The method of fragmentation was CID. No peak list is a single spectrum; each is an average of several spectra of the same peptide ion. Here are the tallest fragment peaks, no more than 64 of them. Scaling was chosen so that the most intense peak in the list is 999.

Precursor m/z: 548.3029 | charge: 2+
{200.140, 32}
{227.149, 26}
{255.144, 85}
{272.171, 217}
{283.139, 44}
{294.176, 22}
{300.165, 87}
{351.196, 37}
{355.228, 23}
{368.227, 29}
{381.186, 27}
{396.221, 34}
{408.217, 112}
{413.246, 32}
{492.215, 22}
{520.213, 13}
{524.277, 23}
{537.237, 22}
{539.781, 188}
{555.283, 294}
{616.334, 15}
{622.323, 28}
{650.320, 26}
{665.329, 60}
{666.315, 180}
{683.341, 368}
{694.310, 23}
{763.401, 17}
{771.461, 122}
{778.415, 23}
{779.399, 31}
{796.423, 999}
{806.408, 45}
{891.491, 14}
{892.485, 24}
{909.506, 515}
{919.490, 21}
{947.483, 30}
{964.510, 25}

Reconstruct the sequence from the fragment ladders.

Converting the precursor at m/z 548.3029 (2+) to neutral mass gives 1094.591 Da.

The y series goes from the C-terminus, and its starting value is water plus a proton (19.018):
y2 294.176: +275.158 = possibly F + K
y3 351.196: +57.020 = G
y4 408.217: +57.021 = G
y5 555.283: +147.066 = F
y6 683.341: +128.058 = Q
y7 796.423: +113.082 = L/I
y8 909.506: +113.083 = L/I
From: last y ion; to: whole peptide (MH+); difference: 186.09 = W

Beginning at a proton (1.007), read the b ions from the N-terminus:
b2 300.165: +299.158 = possibly L/I + W
b3 413.246: +113.081 = L/I

So far the sequence reads WLLQFGG{275.158}, with masses in place of the unread parts. Leu and Ile weigh the same, so both are written L.

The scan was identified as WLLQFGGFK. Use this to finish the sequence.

275.158 = FK (calculated 275.163)
Whole peptide: calculated 1094.591 Da, measured 1094.591.

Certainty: almost certain, 99%
Peak identities: 272.171 a_2+ | 294.176 y_2+ | 300.165 b_2+ | 351.196 y_3+ | 355.228 internal-LLQ | 408.217 y_4+ | 413.246 b_3+ | 524.277 b_4-NH3+ | 539.781 prec-NH3++ | 555.283 y_5+ | 666.315 y_6-NH3+ | 683.341 y_6+ | 779.399 y_7-NH3+ | 796.423 y_7+ | 892.485 y_8-NH3+ | 909.506 y_8+